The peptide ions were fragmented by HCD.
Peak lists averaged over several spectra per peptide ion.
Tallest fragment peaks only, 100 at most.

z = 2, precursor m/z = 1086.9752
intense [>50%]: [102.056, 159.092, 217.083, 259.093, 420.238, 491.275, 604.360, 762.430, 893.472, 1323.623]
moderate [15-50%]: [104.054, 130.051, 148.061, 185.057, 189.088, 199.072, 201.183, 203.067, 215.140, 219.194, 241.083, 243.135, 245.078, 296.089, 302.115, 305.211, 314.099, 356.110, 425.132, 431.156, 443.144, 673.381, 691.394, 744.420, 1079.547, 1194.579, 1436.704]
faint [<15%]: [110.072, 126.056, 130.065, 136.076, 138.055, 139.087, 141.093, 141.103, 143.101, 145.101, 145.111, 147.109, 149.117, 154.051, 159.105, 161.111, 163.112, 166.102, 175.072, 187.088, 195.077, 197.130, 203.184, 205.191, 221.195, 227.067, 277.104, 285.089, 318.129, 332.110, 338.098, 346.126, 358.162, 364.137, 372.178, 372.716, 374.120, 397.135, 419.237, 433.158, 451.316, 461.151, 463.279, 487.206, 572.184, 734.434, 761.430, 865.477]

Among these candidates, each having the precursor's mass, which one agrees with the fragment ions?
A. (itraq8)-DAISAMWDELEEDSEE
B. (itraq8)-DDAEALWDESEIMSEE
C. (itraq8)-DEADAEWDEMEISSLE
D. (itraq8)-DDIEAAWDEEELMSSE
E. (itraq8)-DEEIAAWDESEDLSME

Option A, (itraq8)-DAISAMWDELEEDSEE.

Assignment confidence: firm
Annotated peaks:
| m/z | ion |
|---|---|
| 420.24 | b1 |
| 893.47 | b6 |
| 604.36 | b3 |
| 762.43 | b5 |
| 259.09 | y2-H2O |
| 491.28 | b2 |
| 159.09 | immonium W |
| 217.08 | int. SE |
| 1323.62 | b9 |
| 102.06 | immonium E |
| 245.08 | int. DE |
| 691.39 | b4 |
| 1194.58 | b8 |
| 243.14 | int. EL |
| 199.07 | int. SE-H2O |
| 314.10 | int. EDS-H2O |
| 148.06 | y1 |
| 744.42 | b5-H2O |
| 302.12 | int. WD |
| 189.09 | int. SE-CO |
| 104.05 | immonium M |
| 130.05 | y1-H2O |
| 1079.55 | b7 |
| 431.16 | int. WDE |
| 1436.70 | b10 |
| 356.11 | int. EED-H2O |
| 215.14 | int. EL-CO |
| 185.06 | int. DS-H2O |
| 203.07 | int. DS |
| 305.21 | intact tag |
| 673.38 | b4-H2O |
| 175.07 | int. DS-CO |
| 734.43 | a5 |
| 332.11 | int. EDS |
| 461.15 | y4-H2O |
| 346.13 | y3-H2O |
| 433.16 | int. MWD |
| 865.48 | a6 |
| 487.21 | int. DELE |
| 374.12 | int. EED |
| 463.28 | a2 |
| 277.10 | y2 |
| 227.07 | int. DE-H2O |
| 358.16 | int. DEL |
| 372.18 | int. ELE |
| 364.14 | y3 |
| 318.13 | int. MW |